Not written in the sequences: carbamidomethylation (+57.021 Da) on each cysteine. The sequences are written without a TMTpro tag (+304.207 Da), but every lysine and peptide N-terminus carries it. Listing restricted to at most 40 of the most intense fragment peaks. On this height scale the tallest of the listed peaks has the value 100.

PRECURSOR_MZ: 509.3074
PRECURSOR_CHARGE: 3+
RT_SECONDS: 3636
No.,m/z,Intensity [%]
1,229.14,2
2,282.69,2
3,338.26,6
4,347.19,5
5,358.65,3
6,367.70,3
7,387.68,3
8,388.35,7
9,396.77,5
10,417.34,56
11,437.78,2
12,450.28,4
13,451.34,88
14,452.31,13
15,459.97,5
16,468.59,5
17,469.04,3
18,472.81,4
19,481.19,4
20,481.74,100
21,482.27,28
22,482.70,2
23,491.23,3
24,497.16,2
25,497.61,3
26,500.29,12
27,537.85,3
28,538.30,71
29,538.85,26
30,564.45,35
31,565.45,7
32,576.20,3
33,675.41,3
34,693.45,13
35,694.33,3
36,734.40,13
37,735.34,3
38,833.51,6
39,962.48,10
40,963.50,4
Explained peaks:
282.69 → y2++
347.19 → y3++
367.70 → b5++
396.77 → y4++
417.34 → b6++
451.34 → y1
452.31 → y1 M+1
472.81 → b7-H2O++
481.74 → b7++
538.30 → b8++
564.45 → y2
565.45 → y2 M+1
675.41 → y3-H2O
693.45 → y3
694.33 → y3 M+1
734.40 → b5
735.34 → b5 M+1
833.51 → b6
962.48 → b7
963.50 → b7 M+1
Likeliest peptide: GAATEVELK
Confidence: 0.99
Chemical formula: C55[13C]14H118N12[15N]4O21
Mass error: -0.3 ppm
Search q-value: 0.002
Specificity: one end was not made by the enzyme

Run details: Species: Streptomyces formicae. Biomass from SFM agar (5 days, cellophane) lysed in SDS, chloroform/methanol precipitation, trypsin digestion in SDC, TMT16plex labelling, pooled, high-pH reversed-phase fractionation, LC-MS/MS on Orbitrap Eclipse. Sample conditions: material: whole-cell biomass; medium: SFM agar; time: 5 days growth. The proteins underwent trypsin digestion. Fragment spectra were generated by CID and measured on Orbitrap Eclipse. Fragment tolerance: 0.5 m/z.